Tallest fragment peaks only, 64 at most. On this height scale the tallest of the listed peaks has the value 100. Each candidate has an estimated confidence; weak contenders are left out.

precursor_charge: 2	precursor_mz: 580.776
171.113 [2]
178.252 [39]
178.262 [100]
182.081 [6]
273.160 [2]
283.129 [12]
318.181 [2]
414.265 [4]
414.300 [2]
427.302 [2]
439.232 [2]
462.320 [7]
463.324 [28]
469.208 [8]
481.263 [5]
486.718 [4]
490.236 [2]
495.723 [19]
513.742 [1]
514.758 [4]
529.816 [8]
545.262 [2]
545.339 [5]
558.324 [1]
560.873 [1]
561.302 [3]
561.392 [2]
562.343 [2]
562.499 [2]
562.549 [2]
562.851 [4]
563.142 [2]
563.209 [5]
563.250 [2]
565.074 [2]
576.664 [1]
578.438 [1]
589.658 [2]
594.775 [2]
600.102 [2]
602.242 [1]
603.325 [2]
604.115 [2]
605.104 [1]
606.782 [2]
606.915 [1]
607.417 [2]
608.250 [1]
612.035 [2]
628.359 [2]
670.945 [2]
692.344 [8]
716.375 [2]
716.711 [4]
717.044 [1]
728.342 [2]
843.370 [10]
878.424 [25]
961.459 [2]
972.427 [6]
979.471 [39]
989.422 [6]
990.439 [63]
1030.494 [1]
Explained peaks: {"b2": 171.11, "y1": 182.08, "y2": 283.13, "b3": 318.18, "y3": 469.21, "y7-H2O 2+": 486.72, "b8 2+": 490.24, "y7 2+": 495.72, "y8 2+": 545.26, "b5": 561.30, "b6": 692.34, "y5": 728.34, "y6": 843.37, "b7": 878.42, "b8-H2O": 961.46, "y7-H2O": 972.43, "b8": 979.47, "y7": 990.44}
Best candidate: AVFDKMWTY 99%
PTMs: none | Theoretical neutral mass: 1159.5372 Da | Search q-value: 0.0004 | Protein: Glutamate receptor 2 (GRIA2, P42262) | Observed mass: 1159.537 Da

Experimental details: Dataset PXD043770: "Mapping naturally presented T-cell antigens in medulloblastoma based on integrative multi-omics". The origin of the sample is Homo sapiens. Conditions of this sample: material: brain tumor tissue; clinical group: medulloblastoma; extract: HLA class I immunoprecipitation (W6/32). The analysis was done without digesting the sample with a protease. The measurements used Orbitrap Fusion Lumos as the mass spectrometer and CID for fragmentation.